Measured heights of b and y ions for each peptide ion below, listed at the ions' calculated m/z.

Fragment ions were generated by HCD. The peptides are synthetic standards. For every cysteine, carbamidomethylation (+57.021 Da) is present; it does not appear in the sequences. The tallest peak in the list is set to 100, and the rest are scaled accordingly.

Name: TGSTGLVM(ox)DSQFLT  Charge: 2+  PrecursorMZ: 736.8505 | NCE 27
120.07   20 <y1>,
159.08   14 <b2>,
233.15   60 <y2>,
246.11   13 <b3>,
347.16   9 <b4>,
380.22   10 <y3>,
404.18   10 <b5>,
517.26   33 <b6>,
616.33   43 <b7>,
710.34   6 <y6>,
763.37   14 <b8>,
857.37   8 <y7>,
878.39   17 <b9>,
965.42   14 <b10>,
1093.48   100 <b11>,
1240.55   89 <b12>

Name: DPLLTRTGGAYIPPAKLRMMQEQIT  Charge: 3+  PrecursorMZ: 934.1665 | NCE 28
120.07   6 <y1>,
213.09   4 <b2>,
233.15   6 <y2>,
326.17   5 <b3>,
439.26   2 <b4>,
491.77   12 <b10^2>,
573.30   18 <b11^2>,
629.84   8 <b12^2>,
723.38   5 <y12^2>,
771.91   100 <y13^2>,
828.45   2 <y14^2>,
982.53   19 <b10>,
1092.09   4 <b20^2>,
1145.59   32 <b11>,
1156.12   5 <b21^2>,
1220.65   10 <b22^2>,
1258.68   44 <b12>,
1284.67   14 <b23^2>,
1445.76   7 <y12>,
1542.81   6 <y13>

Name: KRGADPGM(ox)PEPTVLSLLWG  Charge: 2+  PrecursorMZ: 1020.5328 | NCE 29
262.12   17 <y2>,
375.20   5 <y3>,
413.26   3 <b4>,
528.29   77 <b5>,
627.30   4 <b12^2>,
676.84   10 <b13^2>,
733.38   19 <b14^2>,
776.89   31 <b15^2>,
829.40   17 <b8>,
833.44   67 <b16^2>,
889.98   100 <b17^2>,
956.49   7 <y18^2>,
983.02   33 <b18^2>,
1055.49   11 <b10>,
1211.67   4 <y11>,
1352.66   4 <b13>,
1465.75   3 <b14>,
1512.78   4 <y14>

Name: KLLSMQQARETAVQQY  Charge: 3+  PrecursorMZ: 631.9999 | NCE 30
182.08   43 <y1>,
242.19   4 <b2>,
310.14   14 <y2>,
355.27   5 <b3>,
643.85   21 <b11^2>,
679.37   100 <b12^2>,
728.90   83 <b13^2>,
792.93   44 <b14^2>,
856.96   12 <b15^2>

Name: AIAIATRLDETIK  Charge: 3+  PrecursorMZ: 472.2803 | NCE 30
147.11   15 <y1>,
185.13   24 <b2>,
256.17   5 <b3>,
260.20   5 <y2>,
361.24   3 <y3>,
488.28   2 <y8^2>,
490.29   5 <y4>,
523.80   14 <y9^2>,
580.34   18 <y10^2>,
615.86   100 <y11^2>,
672.40   3 <y12^2>,
975.55   1 <y8>,
1046.58   4 <y9>

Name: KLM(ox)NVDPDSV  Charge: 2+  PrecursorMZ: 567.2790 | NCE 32
118.09   21 <y1>,
205.12   47 <y2>,
242.19   2 <b2>,
301.67   2 <b5^2>,
320.15   2 <y3>,
359.18   3 <b6^2>,
389.22   8 <b3>,
407.71   1 <b7^2>,
417.20   21 <y4>,
503.26   7 <b4>,
508.74   2 <b9^2>,
532.22   6 <y5>,
602.33   23 <b5>,
717.36   100 <b6>,
814.41   1 <b7>,
929.44   33 <b8>,
1016.47   10 <b9>

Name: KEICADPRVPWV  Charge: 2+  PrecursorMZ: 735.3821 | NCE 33
118.09   3 <y1>,
258.14   6 <b2>,
304.17   4 <y2>,
371.23   9 <b3>,
401.22   9 <y3>,
485.74   1 <b8^2>,
500.29   1 <y4>,
531.26   2 <b4>,
583.80   1 <b10^2>,
656.39   1 <y5>,
717.32   22 <b6>,
753.44   100 <y6>,
868.47   1 <y7>,
939.50   2 <y8>,
1069.55   1 <b9>,
1099.54   6 <y9>,
1212.62   4 <y10>

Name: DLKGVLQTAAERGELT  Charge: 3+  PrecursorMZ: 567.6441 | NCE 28
120.07   83 <y1>,
229.12   11 <b2>,
233.15   25 <y2>,
313.70   5 <b6^2>,
357.21   4 <b3>,
377.73   24 <b7^2>,
388.20   4 <y7^2>,
414.23   7 <b4>,
423.72   4 <y8^2>,
428.25   22 <b8^2>,
463.77   3 <b9^2>,
474.24   5 <y9^2>,
499.29   2 <b10^2>,
513.30   40 <b5>,
538.27   1 <y10^2>,
575.31   7 <y5>,
626.39   45 <b6>,
641.86   8 <b12^2>,
670.37   3 <b13^2>,
704.36   27 <y6>,
734.89   83 <b14^2>,
736.91   4 <y14^2>,
754.45   23 <b7>,
775.39   100 <y7>,
791.43   55 <b15^2>,
846.43   40 <y8>,
855.49   8 <b8>,
926.53   4 <b9>,
947.48   37 <y9>,
997.57   1 <b10>,
1075.54   1 <y10>

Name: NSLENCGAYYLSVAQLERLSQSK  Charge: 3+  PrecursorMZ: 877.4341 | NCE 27
147.11   4 <y1>,
202.08   40 <b2>,
234.14   7 <y2>,
315.17   44 <b3>,
444.21   16 <b4>,
449.24   6 <y4>,
558.25   10 <b5>,
673.38   12 <y12^2>,
729.92   8 <y13^2>,
892.98   35 <y15^2>,
928.50   23 <y16^2>,
957.01   90 <y17^2>,
1037.03   51 <y18^2>,
1094.05   100 <y19^2>,
1158.57   84 <y20^2>,
1215.11   18 <y21^2>

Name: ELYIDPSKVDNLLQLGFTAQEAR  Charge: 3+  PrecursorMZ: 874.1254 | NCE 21
175.12   10 <y1>,
375.20   7 <y3>,
406.20   8 <b3>,
496.76   14 <y9^2>,
503.26   7 <y4>,
519.28   7 <b4>,
560.79   9 <y10^2>,
574.29   13 <y5>,
634.31   7 <b5>,
675.34   28 <y6>,
694.36   26 <b12^2>,
750.90   18 <b13^2>,
814.93   45 <b14^2>,
822.41   30 <y7>,
871.47   39 <b15^2>,
879.43   100 <y8>,
899.98   19 <b16^2>,
992.52   28 <y9>,
1120.57   36 <y10>,
1500.79   11 <b13>

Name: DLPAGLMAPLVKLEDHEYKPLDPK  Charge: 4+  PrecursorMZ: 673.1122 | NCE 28
147.11   4 <y1>,
229.12   14 <b2>,
244.17   95 <y2>,
326.17   6 <b3>,
397.21   1 <b4>,
563.80   4 <y9^2>,
567.31   1 <b6>,
569.33   3 <y5>,
621.31   1 <y10^2>,
641.02   2 <y16^3>,
664.70   2 <y17^3>,
708.38   6 <y18^3>,
740.06   100 <b20^3>,
742.38   2 <y12^2>,
746.07   3 <y19^3>,
765.08   17 <y20^3>,
777.75   1 <b21^3>,
788.76   9 <y21^3>,
806.42   2 <y13^2>,
816.09   2 <b22^3>,
821.11   42 <y22^3>,
860.49   1 <y7>,
961.03   6 <y16^2>,
996.54   3 <y17^2>,
1061.06   5 <b19^2>,
1062.06   6 <y18^2>,
1109.58   9 <b20^2>

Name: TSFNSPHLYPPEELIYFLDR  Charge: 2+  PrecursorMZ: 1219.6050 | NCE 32
175.12   11 <y1>,
189.09   1 <b2>,
290.15   2 <y2>,
336.16   1 <b3>,
403.23   2 <y3>,
450.20   1 <b4>,
537.23   4 <b5>,
550.30   3 <y4>,
634.28   1 <b6>,
696.36   5 <y11^2>,
713.36   5 <y5>,
750.34   1 <b13^2>,
771.34   16 <b7>,
806.89   1 <b14^2>,
826.45   2 <y6>,
863.43   1 <b15^2>,
884.43   25 <b8>,
902.97   2 <y14^2>,
939.53   3 <y7>,
951.49   5 <y15^2>,
995.01   1 <y16^2>,
1047.49   35 <b9>,
1052.03   1 <y17^2>,
1068.57   3 <y8>,
1125.57   1 <y18^2>,
1144.54   1 <b10>,
1169.08   1 <y19^2>,
1197.61   2 <y9>,
1294.67   9 <y10>,
1391.72   100 <y11>,
1499.68   1 <b13>,
1554.78   29 <y12>,
1612.76   1 <b14>,
1667.87   10 <y13>,
1725.85   1 <b15>,
1804.93   3 <y14>,
1901.98   4 <y15>

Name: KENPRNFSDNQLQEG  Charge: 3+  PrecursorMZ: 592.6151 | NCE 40
205.08   18 <y2>,
258.14   15 <b2>,
333.14   10 <y3>,
370.20   15 <b6^2>,
372.19   14 <b3>,
443.73   14 <b7^2>,
487.25   26 <b8^2>,
544.76   83 <b9^2>,
601.78   100 <b10^2>,
625.34   6 <b5>,
665.81   71 <b11^2>,
722.35   8 <b12^2>,
739.38   9 <b6>,
1088.51   30 <b9>,
1202.55   30 <b10>,
1330.61   7 <b11>